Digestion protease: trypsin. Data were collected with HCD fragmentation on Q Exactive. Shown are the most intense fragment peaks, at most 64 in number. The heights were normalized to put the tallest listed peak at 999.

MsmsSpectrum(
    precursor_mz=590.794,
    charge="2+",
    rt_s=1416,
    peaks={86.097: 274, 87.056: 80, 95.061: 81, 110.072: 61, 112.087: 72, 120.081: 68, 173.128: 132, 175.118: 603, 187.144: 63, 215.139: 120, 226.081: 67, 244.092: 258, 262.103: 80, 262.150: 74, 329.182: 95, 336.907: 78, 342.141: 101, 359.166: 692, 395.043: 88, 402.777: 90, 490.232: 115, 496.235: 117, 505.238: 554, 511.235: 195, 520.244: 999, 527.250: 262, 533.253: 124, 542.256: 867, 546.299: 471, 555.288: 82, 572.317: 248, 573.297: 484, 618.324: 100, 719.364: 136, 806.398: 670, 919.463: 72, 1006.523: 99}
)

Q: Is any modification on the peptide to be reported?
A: No, nothing to report.

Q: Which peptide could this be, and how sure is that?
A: {"SSSISTSLNER": "near certain"}

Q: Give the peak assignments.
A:
86.097 → Imm-L/I
87.056 → Imm-N
112.087 → Imm-R-NH3
175.118 → y1+
244.092 → b3-H2O+
262.103 → b3+
618.324 → y5+
719.364 → y6+
806.398 → y7+
1006.523 → y9+

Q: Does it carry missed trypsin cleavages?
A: None were missed.